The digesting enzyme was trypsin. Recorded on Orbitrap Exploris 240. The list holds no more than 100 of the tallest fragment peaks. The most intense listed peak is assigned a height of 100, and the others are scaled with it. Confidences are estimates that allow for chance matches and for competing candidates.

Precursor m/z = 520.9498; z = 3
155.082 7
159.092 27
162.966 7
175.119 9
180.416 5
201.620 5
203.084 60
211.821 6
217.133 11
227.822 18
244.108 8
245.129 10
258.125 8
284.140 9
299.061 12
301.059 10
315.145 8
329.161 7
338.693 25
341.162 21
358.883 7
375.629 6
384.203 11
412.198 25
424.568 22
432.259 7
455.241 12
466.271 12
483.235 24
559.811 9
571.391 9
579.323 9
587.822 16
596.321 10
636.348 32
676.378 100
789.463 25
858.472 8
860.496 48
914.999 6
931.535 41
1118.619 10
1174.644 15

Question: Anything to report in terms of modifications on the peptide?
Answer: Nope.

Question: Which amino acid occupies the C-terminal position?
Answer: The residue is arginine (R).

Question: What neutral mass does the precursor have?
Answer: (m/z − 1.00728) × 3 = 1559.828 Da.

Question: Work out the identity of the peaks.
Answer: 155.082 int. PG, 159.092 immonium W, 175.119 y1+, 217.133 int. FP-CO, 244.108 int. GW, 245.129 int. FP, 258.125 int. WA, 315.145 int. GWA, 329.161 int. WAA, 338.693 y5++, 341.162 int. PGW, 412.198 int. PGWA, 424.568 y11+++, 432.259 y3+, 466.271 y8++, 483.235 int. PGWAA, 579.323 y4+, 587.822 y10++, 596.321 int. PGWAAL, 636.348 y11++, 676.378 y5+, 789.463 y6+, 860.496 y7+, 931.535 y8+, 1174.644 y10+

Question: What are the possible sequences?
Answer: AAFPGWAALPFKER (confident, 99%)